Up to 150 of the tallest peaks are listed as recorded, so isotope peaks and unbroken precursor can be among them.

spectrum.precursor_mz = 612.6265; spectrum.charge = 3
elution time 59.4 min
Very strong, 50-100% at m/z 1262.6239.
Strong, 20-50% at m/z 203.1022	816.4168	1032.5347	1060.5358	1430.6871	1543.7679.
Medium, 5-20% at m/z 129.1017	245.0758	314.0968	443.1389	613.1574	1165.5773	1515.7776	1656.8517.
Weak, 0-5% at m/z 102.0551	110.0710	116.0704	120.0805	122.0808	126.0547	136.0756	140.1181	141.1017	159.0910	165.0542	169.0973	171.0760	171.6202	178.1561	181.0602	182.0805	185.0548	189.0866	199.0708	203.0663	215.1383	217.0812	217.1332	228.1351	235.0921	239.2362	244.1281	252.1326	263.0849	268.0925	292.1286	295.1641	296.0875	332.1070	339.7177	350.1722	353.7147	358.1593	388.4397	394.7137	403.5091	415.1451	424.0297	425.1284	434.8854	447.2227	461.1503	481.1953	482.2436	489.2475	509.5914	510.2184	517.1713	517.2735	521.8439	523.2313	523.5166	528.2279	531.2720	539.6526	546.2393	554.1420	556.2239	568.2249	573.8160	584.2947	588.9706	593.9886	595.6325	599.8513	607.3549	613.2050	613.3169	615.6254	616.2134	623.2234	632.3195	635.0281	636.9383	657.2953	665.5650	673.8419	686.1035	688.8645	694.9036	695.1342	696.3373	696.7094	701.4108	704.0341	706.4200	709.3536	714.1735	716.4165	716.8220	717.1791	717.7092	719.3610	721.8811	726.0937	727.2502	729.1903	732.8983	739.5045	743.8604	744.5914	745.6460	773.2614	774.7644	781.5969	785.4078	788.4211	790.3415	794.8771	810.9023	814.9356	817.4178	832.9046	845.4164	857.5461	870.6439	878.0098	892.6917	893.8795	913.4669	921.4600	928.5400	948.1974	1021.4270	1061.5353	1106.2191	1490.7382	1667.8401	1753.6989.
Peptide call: ESDEIPPFHSLHPFPS - 99%
Molecular formula: C85H118N20O26 | Error: +2.8 ppm | Share of listed intensity explained: 34% | Cleavages seen: 9 of 15 | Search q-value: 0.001 | Protein: Amyloid beta precursor like protein 2 (APLP2, F1N226) | Protein positions: 596-611 | Taxon: Bos taurus | Precursor neutral mass: 1834.858 Da | Order taken from the database: E1-S2, P7-F8, H9-H12, P15-S16
Assignments: a1 = 102.0551, immonium H = 110.0710, immonium F = 120.0805, a2 = 189.0866, b2-H2O = 199.0708, y2 = 203.1022, b2 = 217.0812, b3-H2O = 314.0968, b3 = 332.1070, y3 = 350.1722, internal DEI = 358.1593, b4-H2O = 443.1389, y4 = 447.2227, b4 = 461.1503, b5-H2O = 556.2239, internal PFHSLH = 719.3610, y8 = 921.4600, y10 = 1165.5773, y11 = 1262.6239

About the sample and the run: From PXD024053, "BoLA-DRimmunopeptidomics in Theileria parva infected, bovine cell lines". The sample under study is from Bos taurus. The experiment did not involve protease digestion of the sample.